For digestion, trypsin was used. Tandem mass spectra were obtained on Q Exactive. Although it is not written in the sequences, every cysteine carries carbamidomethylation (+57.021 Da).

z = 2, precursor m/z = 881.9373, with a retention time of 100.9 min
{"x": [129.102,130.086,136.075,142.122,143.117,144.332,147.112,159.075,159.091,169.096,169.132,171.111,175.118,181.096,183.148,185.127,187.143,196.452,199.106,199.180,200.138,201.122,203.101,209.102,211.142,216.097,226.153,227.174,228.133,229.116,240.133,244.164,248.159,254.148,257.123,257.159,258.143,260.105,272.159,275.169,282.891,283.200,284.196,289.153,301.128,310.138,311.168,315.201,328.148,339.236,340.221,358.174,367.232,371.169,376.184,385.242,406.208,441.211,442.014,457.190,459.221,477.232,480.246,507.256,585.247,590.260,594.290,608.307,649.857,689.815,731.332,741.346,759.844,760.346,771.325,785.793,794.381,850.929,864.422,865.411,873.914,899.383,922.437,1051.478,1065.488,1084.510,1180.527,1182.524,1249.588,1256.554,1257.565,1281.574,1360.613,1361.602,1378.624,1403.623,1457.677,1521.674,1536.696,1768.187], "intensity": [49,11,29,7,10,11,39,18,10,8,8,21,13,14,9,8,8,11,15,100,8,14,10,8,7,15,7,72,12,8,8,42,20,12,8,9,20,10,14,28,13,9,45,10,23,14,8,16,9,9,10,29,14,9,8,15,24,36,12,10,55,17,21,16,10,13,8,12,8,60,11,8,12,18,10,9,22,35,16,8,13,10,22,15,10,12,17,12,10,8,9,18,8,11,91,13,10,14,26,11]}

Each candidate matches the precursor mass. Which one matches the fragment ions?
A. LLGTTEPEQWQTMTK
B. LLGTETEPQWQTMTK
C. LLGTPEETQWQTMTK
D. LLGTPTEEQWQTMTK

D - LLGTPTEEQWQTMTK. Matched b and y ions per candidate: 13 for A, 13 for B, 13 for C and 15 for D.

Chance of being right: 0.99
Labelled peaks: [(147.112, "y1"), (248.159, "y2"), (480.246, "y4"), (608.307, "y5"), (794.381, "y6"), (922.437, "y7"), (1051.478, "y8"), (1180.527, "y9"), (1281.574, "y10"), (1378.624, "y11"), (689.815, "y11++"), (1536.696, "y13"), (227.174, "b2"), (284.196, "b3"), (385.242, "b4"), (129.102, "y1-H2O"), (130.086, "y1-NH3"), (1360.613, "y11-H2O"), (1361.602, "y11-NH3"), (731.332, "y12-H2O++"), (759.844, "y13-H2O++"), (367.232, "b4-H2O"), (199.180, "a2"), (254.148, "internal-LGT-H2O"), (272.159, "internal-LGT"), (310.138, "internal-PTE-H2O"), (328.148, "internal-PTE"), (457.190, "internal-PTEE"), (585.247, "internal-PTEEQ"), (771.325, "internal-PTEEQW"), (159.091, "imm. W"), (760.346, "y13-H2O++ isotope")]